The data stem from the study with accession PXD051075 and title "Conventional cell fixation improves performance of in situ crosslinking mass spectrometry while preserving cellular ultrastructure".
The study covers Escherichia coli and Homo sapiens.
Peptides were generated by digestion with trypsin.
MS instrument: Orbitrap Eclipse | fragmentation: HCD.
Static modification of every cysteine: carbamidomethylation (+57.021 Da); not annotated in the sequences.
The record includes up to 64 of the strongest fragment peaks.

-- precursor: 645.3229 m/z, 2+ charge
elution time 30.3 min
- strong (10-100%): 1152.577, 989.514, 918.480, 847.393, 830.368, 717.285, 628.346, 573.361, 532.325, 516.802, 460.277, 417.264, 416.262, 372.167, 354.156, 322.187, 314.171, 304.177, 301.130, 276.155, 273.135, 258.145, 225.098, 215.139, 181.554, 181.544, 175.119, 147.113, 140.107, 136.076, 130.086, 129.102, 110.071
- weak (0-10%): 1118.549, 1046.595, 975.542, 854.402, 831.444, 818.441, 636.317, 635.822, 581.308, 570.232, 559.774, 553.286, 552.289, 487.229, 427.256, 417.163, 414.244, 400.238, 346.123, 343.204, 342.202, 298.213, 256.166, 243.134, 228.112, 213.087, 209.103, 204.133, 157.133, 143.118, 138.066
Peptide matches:
1. HYASEEIK[Propionyl]EK	strong, 90%
Formula: C57H88N14O20
Error: +1.0 ppm
Intensity explained: 60%
Cleavages seen: 8 of 9
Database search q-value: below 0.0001
Source protein: Spectrin beta chain, non-erythrocytic 1 (SPTBN1, Q01082)
Position in protein: 1982-1991
Protein's organism: Homo sapiens
Neutral mass: 1288.631 Da
Order taken from the database: none
Fragment assignments: 147.113 = y1 | 276.155 = y2 | 460.277 = y3 | 573.361 = y4 | 831.444 = y6 | 918.480 = y7 | 989.514 = y8 | 1152.577 = y9 | 301.130 = b2 | 372.167 = b3 | 717.285 = b6 | 830.368 = b7 | 129.102 = y1-H2O | 130.086 = y1-NH3 | 258.145 = y2-H2O | 354.156 = b3-H2O | 570.232 = b5-H2O | 273.135 = a2 | 636.317 = precursor-H2O++ | 215.139 = internal EI-CO | 243.134 = internal EI | 298.213 = internal IK[Propionyl] | 314.171 = internal K[Propionyl]E | 346.123 = internal SEE | 417.163 = internal ASEE | 427.256 = internal EIK[Propionyl] | 110.071 = imm(H) | 136.076 = imm(Y)